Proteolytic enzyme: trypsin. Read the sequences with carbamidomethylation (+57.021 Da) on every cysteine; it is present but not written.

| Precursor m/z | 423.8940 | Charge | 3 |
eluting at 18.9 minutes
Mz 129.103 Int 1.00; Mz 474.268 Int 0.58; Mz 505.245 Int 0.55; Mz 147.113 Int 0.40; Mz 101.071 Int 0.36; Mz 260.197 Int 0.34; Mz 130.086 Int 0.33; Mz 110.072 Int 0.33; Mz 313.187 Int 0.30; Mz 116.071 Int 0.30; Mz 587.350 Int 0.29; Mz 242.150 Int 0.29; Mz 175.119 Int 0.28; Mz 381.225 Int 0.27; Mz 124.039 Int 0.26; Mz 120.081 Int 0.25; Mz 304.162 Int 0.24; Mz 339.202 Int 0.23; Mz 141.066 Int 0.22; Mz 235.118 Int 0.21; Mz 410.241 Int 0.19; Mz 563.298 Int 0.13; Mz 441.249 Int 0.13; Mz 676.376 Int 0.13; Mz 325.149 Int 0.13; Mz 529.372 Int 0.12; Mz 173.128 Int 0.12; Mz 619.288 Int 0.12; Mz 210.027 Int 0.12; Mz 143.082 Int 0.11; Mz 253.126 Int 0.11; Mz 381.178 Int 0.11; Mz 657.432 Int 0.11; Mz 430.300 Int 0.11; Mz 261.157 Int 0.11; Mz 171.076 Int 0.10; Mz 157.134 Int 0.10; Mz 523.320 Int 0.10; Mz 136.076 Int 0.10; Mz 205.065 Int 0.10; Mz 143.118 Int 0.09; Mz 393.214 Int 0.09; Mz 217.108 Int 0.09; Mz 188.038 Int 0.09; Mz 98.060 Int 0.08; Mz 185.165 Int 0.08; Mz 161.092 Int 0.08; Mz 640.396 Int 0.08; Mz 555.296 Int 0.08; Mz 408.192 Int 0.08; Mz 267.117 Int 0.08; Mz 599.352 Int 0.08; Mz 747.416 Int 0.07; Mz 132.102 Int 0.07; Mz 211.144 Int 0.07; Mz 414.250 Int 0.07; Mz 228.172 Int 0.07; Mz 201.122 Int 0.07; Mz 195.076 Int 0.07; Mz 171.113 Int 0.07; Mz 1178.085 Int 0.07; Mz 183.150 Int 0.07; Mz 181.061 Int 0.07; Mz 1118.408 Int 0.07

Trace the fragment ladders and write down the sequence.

The precursor m/z of 423.8940 at charge 3+ translates to a neutral mass of 1268.660 Da.

y ions, from the C-terminus, starting at water plus a proton (19.018):
y1 147.113: +128.095 = K
y2 261.157: +114.044 = N
y3 408.192: +147.035 = M(+15.99)
y4 505.245: +97.053 = P
y5 619.288: +114.043 = N
From the end of the y ladder to the whole peptide (MH+): 650.38 = an unresolved gap

b series, N-terminal residue first, counted from a proton (1.007):
b2 242.150: +241.143 = maybe L/I + Q; order not shown
b3 313.187: +71.037 = A
b4 410.241: +97.054 = P
b5 523.320: +113.079 = L/I

b 523.320 plus y 619.288 differs from the neutral mass plus two protons by 128.07 = Q

From these steps alone: <gap 241.143>APLQNPM[Oxidation]NK. Each L may be isoleucine.

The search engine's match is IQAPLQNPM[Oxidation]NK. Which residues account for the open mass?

241.143 Da is IQ, whose residues add up to 241.143.
Total: 1268.655 Da calculated, 1268.660 Da from the precursor.

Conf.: near certain, 99%
Ion assignments: 147.113 y1; 261.157 y2; 408.192 y3; 505.245 y4; 253.126 y4++; 619.288 y5; 242.150 b2; 313.187 b3; 410.241 b4; 523.320 b5; 129.103 y1-H2O; 130.086 y1-NH3; 441.249 y4-CH4SO; 393.214 b4-NH3; 747.416 b7-H2O; 339.202 internal PLQ; 101.071 imm Q